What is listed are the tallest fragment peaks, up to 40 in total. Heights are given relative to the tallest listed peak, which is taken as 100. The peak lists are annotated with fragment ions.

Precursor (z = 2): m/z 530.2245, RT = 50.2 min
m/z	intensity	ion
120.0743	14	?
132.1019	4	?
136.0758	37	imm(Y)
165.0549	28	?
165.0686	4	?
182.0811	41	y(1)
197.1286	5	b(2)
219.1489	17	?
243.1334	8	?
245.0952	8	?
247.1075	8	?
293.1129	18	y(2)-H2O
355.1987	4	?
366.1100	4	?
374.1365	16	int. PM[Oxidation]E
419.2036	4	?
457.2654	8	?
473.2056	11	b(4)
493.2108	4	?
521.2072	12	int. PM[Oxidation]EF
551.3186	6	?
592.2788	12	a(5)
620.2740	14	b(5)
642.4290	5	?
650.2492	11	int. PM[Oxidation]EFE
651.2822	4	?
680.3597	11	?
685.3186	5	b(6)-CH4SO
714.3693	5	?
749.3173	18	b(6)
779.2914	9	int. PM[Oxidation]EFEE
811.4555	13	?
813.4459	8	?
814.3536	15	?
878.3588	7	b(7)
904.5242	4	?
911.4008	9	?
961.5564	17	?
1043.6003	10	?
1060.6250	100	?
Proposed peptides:
1. VPM[Oxidation]EFEEY (high, 99%)
Chemical formula: C48H66N8O17S
Precursor mass error: +7.3 ppm
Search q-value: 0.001
Protein match: Exportin-6 (XPO6, Q96QU8)
Taxon: Homo sapiens
Observed mass: 1058.434 Da

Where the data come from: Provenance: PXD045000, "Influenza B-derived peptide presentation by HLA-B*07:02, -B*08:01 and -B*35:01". The sample comes from Homo sapiens. Sample details: strain: C1R.B*35:01; material: B-lymphoblastoid cells; genotype: transfected with HLA-B*35:01; treatment: uninfected; extract: HLA class I peptides immunopurified with W6/32 antibody; fraction: pool 1. The peptides were measured without protease digestion. Measurements were performed with Q Exactive as the instrument.